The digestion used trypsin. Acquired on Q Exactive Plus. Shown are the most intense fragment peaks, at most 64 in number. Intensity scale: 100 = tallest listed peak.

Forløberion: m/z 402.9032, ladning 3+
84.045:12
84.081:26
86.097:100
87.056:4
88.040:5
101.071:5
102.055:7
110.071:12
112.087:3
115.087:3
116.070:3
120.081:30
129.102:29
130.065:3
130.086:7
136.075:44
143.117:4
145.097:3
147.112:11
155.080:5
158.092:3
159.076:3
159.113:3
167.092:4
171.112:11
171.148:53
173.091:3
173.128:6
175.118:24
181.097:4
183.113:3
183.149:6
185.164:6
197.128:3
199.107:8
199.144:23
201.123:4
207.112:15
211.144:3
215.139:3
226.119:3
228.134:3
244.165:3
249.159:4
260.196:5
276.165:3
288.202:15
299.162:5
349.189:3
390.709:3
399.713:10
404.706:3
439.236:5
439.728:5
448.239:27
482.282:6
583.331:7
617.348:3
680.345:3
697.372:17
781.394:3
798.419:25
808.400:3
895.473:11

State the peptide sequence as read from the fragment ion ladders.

The neutral mass calculated from the precursor m/z 402.9032 and charge 3+ is 1205.688 Da.

y ladder as read from the C-terminus, with water plus a proton (19.018) as the base:
y1 175.118: +156.100 = R
y2 288.202: +113.084 = L/I
y3 482.282: +194.080 = H(+57.02)
y4 583.331: +101.049 = T
y5 697.372: +114.041 = N
y6 798.419: +101.047 = T
y7 895.473: +97.054 = P
Final y -> MH+: 311.22 = a gap, left open

From these steps alone: (311.22 Da)PTNTH(+57.02)LR. Each L may be isoleucine.

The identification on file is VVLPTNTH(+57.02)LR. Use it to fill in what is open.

311.22 Da is VVL, whose residues add up to 311.221.
Calculated mass 1205.688 Da; observed 1205.688 Da.

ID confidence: 90%
Assignments: [(86.097, "immonium L/I"), (171.148, "a2"), (448.239, "y7 2+"), (798.419, "y6"), (175.118, "y1"), (199.144, "b2"), (697.372, "y5"), (288.202, "y2"), (110.071, "immonium H"), (171.112, "PT-CO internal"), (895.473, "y7"), (399.713, "y6 2+"), (199.107, "PT internal"), (583.331, "y4"), (482.282, "y3"), (183.149, "LP-CO internal"), (299.162, "y7 3+"), (439.236, "y7-H2O 2+"), (439.728, "y7-NH3 2+"), (87.056, "immonium N"), (181.097, "PT-H2O internal"), (390.709, "y6-H2O 2+"), (158.092, "y1-NH3"), (349.189, "y5 2+"), (680.345, "y5-NH3"), (211.144, "LP internal"), (112.087, "immonium R-NH3"), (781.394, "y6-NH3")]